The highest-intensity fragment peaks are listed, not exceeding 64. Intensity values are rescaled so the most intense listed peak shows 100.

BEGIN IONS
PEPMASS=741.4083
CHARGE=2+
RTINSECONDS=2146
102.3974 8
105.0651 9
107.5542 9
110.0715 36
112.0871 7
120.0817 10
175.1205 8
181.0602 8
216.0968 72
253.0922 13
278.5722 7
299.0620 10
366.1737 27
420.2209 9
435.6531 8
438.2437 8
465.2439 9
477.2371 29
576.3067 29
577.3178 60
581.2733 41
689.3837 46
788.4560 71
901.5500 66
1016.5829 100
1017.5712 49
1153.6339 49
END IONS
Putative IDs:
1. SQIHDIVLVGGSTR 0.99
Chemical formula: C63H108N20O21; Calculated mass: 1480.7998 Da; Mass error: +1.5 ppm; Intensity explained: 84%; Cleavages seen: 10 of 13; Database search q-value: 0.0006; Source protein: Heat shock cognate 71 kDa protein (Hspa8, P63017); Protein positions: 329-342; Residues whose order the peaks leave open: S1-Q2, G11-T13
Explained peaks:
y10	1016.5829
b2	216.0968
y8	788.4560
y9	901.5500
y11(2+)	577.3178
y11	1153.6339
y7	689.3837
b5	581.2733
imm. H	110.0715
y5	477.2371
y6	576.3067
internal-IHD	366.1737
internal-HD	253.0922
internal-HDIV	465.2439
y4	420.2209
y1	175.1205
imm. R-NH3	112.0871

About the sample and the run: Organism(s): Mus musculus. Enzyme used for proteolysis: trypsin. Acquired on Q Exactive.